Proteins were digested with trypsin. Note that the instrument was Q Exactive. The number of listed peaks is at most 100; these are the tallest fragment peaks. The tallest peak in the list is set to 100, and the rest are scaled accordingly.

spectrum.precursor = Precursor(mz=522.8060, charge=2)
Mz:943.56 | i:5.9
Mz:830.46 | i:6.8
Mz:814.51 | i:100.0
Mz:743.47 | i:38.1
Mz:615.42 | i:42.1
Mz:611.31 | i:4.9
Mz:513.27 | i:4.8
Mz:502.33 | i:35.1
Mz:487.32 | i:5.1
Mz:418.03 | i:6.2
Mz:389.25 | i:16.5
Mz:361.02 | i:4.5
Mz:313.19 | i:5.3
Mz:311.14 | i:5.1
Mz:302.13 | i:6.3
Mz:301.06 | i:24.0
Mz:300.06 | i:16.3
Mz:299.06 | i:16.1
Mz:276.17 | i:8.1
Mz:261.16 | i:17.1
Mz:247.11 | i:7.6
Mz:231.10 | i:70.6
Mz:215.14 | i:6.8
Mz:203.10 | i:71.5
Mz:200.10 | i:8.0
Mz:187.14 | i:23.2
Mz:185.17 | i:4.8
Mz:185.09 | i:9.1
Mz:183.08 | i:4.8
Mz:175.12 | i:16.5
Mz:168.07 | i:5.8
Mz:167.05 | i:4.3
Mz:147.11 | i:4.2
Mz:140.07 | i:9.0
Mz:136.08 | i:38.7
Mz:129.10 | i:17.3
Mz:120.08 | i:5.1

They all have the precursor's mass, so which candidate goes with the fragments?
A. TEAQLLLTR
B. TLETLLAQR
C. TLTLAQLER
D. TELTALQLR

A: TEAQLLLTR.

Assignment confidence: 99%
Peak identities:
- y1, 175.12
- internal-LT-28, 187.14
- internal-AQ, 200.10
- a2, 203.10
- internal-LT, 215.14
- b2, 231.10
- y2, 276.17
- b3, 302.13
- internal-AQL, 313.19
- y3, 389.25
- y4, 502.33
- y5, 615.42
- y6, 743.47
- y7, 814.51
- y8, 943.56